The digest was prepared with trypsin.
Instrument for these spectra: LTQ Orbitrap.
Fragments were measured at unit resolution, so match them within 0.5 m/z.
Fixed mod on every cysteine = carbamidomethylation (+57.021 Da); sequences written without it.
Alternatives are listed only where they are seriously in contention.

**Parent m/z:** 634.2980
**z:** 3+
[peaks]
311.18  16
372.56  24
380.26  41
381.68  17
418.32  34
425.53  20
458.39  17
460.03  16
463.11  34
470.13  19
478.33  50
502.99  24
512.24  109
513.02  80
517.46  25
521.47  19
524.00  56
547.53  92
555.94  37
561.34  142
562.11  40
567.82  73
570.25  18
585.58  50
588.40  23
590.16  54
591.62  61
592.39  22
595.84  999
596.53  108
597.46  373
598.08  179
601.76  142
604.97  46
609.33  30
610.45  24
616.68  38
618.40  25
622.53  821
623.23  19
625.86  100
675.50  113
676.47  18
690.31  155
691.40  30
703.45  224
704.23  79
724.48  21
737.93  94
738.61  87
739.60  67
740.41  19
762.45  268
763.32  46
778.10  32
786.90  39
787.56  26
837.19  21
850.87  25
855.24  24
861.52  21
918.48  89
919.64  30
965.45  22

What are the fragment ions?
418.32 y3 +NER, 517.46 y4 +V, 618.40 y5 +T, 675.50 y6 +G, 762.45 y7 +S, 861.52 y8 +V, 918.48 y9 +G, 524.00 y10++ +K, 597.46 y11++ +F, 703.45 y13++ +PD, 786.90 y14++ +S(+79.97), 737.93 y14-H3PO4++, 478.33 b4-H2O, 690.31 b6-H2O, 561.34 b10-H2O++, 601.76 precursor-H3PO4+++, 676.47 y6 iso1, 691.40 b6-H2O iso1, 763.32 y7 iso1, 919.64 y9 iso1

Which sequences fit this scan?
EAKS(+79.97)PDFKGVSGTVNER [near certain]

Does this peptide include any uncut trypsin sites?
The sequence shows 2: after K3 and K8.

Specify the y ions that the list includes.
y3, y4, y5, y6, y7, y8, y9, y10, y11, y13 and y14.